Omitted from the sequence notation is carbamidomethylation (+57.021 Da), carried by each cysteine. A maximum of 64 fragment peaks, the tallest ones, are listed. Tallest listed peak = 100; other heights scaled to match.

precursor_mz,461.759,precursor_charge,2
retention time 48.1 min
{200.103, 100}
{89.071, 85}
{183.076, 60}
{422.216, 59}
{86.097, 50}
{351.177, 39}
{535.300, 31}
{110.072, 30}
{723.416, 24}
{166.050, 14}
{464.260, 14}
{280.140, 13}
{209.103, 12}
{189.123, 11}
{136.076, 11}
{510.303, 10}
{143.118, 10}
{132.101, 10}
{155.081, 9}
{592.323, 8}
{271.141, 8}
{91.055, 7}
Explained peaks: {"86.10": "immonium L/I", "110.07": "immonium H", "132.10": "y1", "183.08": "b2-NH3", "189.12": "y2", "200.10": "b2", "209.10": "int AH", "271.14": "b3", "280.14": "int AAH", "351.18": "int AAAH", "510.30": "y5", "723.42": "y8"}
Putative peptide: AQAAAHALGL
Confidence in the match: almost certain, 99%
Alternative assignments: none in contention
Modifications: none
Elemental formula: C40H67N13O12
Monoisotopic mass: 921.5032 Da
Matched intensity: 60%
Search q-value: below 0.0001
Protein: Argininosuccinate lyase (argH, A0AAD3X464)
Location: 467-476
Precursor neutral mass: 921.503 Da
Order taken from the database: A1-Q2, H6-L8

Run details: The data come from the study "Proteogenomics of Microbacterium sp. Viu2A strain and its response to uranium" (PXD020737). The sample is from Microbacterium sp. Sample conditions: strain: Viu2A. The digest was prepared with trypsin. Acquisition was done on Q Exactive HF.